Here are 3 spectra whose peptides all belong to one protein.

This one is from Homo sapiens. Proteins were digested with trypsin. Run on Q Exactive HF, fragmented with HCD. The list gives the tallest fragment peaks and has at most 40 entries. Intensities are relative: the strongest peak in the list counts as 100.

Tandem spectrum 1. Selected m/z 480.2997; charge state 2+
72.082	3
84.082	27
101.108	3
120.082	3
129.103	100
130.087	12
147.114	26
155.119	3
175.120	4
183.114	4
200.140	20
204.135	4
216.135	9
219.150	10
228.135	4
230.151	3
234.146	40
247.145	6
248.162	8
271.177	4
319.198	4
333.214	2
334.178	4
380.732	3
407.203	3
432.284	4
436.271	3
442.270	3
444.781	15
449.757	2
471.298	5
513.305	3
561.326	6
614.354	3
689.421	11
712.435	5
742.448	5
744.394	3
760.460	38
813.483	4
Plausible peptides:
1) AKAKELATK - 99%
Peak labels: y1-H2O (129.103); y7 (760.460); imm. K-NH3 (84.082); y1 (147.114); b2 (200.140); y8 2+ (444.781); y1-NH3 (130.087); y6 (689.421); y2 (248.162); y5 (561.326); b7 (712.435); precursor-H2O 2+ (471.298); y7-H2O (742.448); y3 (319.198); b8 (813.483); y4 (432.284); b3 (271.177); b2-NH3 (183.114); y2-H2O (230.151); y7 2+ (380.732); internal AKEL (442.270); y8-NH3 2+ (436.271); imm. K (101.108)

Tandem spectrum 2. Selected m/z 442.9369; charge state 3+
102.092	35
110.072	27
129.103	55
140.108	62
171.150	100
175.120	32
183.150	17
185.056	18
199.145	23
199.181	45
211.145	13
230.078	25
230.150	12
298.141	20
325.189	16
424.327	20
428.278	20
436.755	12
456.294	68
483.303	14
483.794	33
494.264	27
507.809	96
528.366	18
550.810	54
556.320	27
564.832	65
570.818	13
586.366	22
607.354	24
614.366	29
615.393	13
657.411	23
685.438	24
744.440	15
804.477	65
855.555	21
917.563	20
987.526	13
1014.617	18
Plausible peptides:
1) VVNPLFEKRPK - 99%
Peak labels: a2 (171.150); y8 2+ (507.809); y6 (804.477); y9 2+ (564.832); y1-H2O (129.103); y10 2+ (614.366); y9-NH3 2+ (556.320); b2 (199.145); y5 (657.411); y7 (917.563); y4 (528.366); y8 (1014.617); internal NPL (325.189)

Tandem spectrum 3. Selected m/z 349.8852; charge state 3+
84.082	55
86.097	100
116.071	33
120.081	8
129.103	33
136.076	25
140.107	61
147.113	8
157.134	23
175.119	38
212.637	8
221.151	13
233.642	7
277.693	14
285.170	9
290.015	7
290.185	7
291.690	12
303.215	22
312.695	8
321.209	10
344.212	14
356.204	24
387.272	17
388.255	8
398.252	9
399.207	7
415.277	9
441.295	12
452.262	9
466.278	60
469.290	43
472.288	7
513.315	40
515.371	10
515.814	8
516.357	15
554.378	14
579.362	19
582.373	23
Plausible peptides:
1) QRAILYKR - 99%
Peak labels: imm. L/I (86.097); y3 (466.278); imm. K-NH3 (84.082); b4 (469.290); y1 (175.119); imm. Y (136.076); b3 (356.204); b5 (582.373); y2 (303.215); y4 (579.362); a5 (554.378); precursor-NH3 3+ (344.212); a4 (441.295); b5 2+ (291.690); b4-NH3 (452.262); b2 (285.170); y3 2+ (233.642); y4 2+ (290.185)

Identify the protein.
Large ribosomal subunit protein eL8 (RPL7A, P62424).

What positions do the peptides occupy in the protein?
VVNPLFEKRPK (27-37), QRAILYKR (66-73), AKAKELATK (256-264).

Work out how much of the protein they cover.
11% coverage, from 28 of 266 residues.